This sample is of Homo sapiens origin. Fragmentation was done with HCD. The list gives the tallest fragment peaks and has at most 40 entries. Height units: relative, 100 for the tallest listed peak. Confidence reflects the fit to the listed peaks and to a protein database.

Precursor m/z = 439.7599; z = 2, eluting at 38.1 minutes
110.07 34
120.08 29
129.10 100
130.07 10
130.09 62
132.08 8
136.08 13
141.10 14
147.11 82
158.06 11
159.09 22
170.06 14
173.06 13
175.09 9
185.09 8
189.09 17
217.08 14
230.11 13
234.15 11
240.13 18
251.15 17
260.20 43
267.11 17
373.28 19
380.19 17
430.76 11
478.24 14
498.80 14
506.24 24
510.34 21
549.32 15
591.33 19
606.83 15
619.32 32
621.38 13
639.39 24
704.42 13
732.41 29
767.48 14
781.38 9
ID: [-17.0265]-QKEHLLK
Confidence in the match: 99%
Alternatives: none
Modified residues: cyclisation to pyroglutamate on the N-terminus; Backbone bonds with an ion: 6 of 6; Protein: WD repeat-containing protein 1 (WDR1, O75083); Taxon: Homo sapiens; Residues whose order the peaks leave open: none
Identified fragments: 147.11 [y1 +K], 260.20 [y2 +L], 373.28 [y3 +L], 510.34 [y4 +H], 639.39 [y5 +E], 767.48 [y6 +K], 240.13 [b2 +[-17.0265]-QK], 506.24 [b4 +EH], 619.32 [b5 +L], 732.41 [b6 +L], 129.10 [y1-H2O], 130.09 [y1-NH3], 621.38 [y5-H2O], 478.24 [a4], 591.33 [a5], 704.42 [a6], 430.76 [p-H2O 2+], 251.15 [internal HL], 267.11 [internal EH], 380.19 [internal EHL], 110.07 [immonium H]